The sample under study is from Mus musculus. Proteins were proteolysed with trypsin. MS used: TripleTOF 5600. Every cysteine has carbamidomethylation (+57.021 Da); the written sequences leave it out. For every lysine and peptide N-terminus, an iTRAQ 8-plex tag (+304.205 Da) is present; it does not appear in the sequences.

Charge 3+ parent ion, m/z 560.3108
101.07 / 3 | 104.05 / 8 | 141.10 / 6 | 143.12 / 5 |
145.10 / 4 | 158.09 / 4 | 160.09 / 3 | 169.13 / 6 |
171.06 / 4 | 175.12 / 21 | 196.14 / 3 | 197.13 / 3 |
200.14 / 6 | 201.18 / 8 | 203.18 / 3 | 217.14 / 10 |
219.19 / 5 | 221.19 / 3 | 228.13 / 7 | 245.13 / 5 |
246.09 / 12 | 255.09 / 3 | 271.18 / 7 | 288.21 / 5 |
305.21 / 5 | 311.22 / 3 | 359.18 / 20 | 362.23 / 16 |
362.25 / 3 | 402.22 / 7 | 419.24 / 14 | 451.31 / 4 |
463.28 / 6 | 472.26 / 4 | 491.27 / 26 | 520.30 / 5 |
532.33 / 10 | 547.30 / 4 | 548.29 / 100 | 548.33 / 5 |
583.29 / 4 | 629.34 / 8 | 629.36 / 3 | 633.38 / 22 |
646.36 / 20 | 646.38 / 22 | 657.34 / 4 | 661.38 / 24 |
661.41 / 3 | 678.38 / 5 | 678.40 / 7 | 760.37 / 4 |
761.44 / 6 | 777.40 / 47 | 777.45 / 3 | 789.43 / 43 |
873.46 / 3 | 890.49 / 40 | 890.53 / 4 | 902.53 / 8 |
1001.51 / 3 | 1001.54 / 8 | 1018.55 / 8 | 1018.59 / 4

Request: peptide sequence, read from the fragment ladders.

Charge 3+ and m/z 560.3108 put the neutral mass of the precursor at 1677.911 Da.

y series, C-terminal end first, starting from the mass of water plus a proton (19.018):
y1 175.12: +156.10 = R
y2 288.21: +113.09 = L/I
y3 419.24: +131.03 = M
y4 532.33: +113.09 = L/I
y5 646.38: +114.05 = N
y6 777.40: +131.02 = M
y7 890.49: +113.09 = L/I
y8 1018.55: +128.06 = Q
The gap from the last y ion to the whole peptide (MH+) is 660.37, which corresponds to an unresolved gap

b series, N-terminal residue first, counted from a proton (1.007):
b1 362.23: +361.22 = G with the terminal +304.21
b2 491.27: +129.04 = E
b3 548.29: +57.02 = G
b4 661.38: +113.09 = L/I
b5 789.43: +128.05 = Q
b6 902.53: +113.10 = L/I

Match: GEGLQLMNLMLR, calculated mass 1677.921 Da. Telling L from I takes more than these masses.

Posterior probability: 99%
Peak identities: 101.07 imm. Q; 104.05 imm. M; 158.09 y1-NH3+; 175.12 y1+; 200.14 int. NL-CO; 228.13 int. NL; 246.09 int. MN; 271.18 y2-NH3+; 288.21 y2+; 305.21 cleaved tag; 359.18 int. LMN; 362.23 b1+; 402.22 y3-NH3+; 419.24 y3+; 463.28 a2+; 472.26 int. LMNL; 491.27 b2+; 520.30 a3+; 532.33 y4+; 548.29 b3+; 629.34 y5-NH3+; 633.38 a4+; 646.38 y5+; 661.38 b4+; 760.37 y6-NH3+; 761.44 a5+; 777.40 y6+; 789.43 b5+; 873.46 y7-NH3+; 890.49 y7+; 902.53 b6+; 1001.54 y8-NH3+; 1018.55 y8+